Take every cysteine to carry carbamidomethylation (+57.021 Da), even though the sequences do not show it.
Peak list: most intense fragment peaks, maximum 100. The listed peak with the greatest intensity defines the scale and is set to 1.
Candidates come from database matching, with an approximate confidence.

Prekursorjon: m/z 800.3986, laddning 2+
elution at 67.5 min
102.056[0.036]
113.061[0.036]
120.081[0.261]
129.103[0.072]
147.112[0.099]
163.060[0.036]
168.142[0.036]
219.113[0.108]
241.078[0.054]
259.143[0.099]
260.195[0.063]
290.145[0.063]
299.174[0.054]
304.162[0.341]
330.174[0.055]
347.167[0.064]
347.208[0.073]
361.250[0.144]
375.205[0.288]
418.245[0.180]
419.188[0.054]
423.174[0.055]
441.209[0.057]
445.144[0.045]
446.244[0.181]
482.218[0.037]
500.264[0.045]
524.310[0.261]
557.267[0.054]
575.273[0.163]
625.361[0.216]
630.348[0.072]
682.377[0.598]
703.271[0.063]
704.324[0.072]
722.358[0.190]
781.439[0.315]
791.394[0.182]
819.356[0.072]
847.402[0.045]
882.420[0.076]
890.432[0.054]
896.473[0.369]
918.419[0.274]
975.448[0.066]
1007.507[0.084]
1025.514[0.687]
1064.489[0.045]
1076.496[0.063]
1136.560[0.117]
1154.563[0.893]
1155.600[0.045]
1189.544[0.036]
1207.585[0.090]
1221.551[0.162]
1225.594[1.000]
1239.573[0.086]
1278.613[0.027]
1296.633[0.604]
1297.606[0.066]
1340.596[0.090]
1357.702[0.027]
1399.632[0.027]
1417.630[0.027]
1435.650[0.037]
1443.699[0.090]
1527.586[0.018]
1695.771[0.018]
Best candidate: GVFAAEEDVGTYTIK (prob. 99%)
Modified residues: none | Molecular formula: C72H110N16O25 | Calculated monoisotopic mass: 1598.7828 Da | Mass error: -0.1 ppm | Cleavages seen: 13 of 14 | Order not shown by the fragments: G1-V2
Ion assignments: 1225.59 [y11] | 1154.56 [y10] | 1025.51 [y9] | 1296.63 [y12] | 682.38 [y6] | 896.47 [y8] | 304.16 [b3] | 781.44 [y7] | 375.21 [b4] | 918.42 [b9] | 120.08 [Imm-F] | 524.31 [y4] | 625.36 [y5] | 722.36 [y13++] | 791.39 [prec-H2O++] | 446.24 [b5] | 418.25 [a5] | 575.27 [b6] | 1221.55 [b12-H2O] | 361.25 [y3] | 1136.56 [y10-H2O] | 219.11 [int FA] | 147.11 [y1] | 1207.59 [y11-H2O] | 1340.60 [b13] | 1443.70 [y13] | 1239.57 [b12] | 1007.51 [y9-H2O] | 347.21 [a4] | 129.10 [a2] | 704.32 [b7] | 819.36 [b8] | 975.45 [b10] | 260.20 [y2] | 1076.50 [b11] | 557.27 [b6-H2O] | 890.43 [a9] | 1435.65 [b14-H2O] | 102.06 [Imm-E] | 1278.61 [y12-H2O]

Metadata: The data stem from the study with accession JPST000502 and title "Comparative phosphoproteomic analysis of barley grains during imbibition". Sample conditions: organism: Hordeum vulgare; strain: Golden Promise; material: embryo; extract: phosphopeptide enrichment (HAMMOC, titania). Proteins were cut into peptides with trypsin. MS instrument: TripleTOF 5600.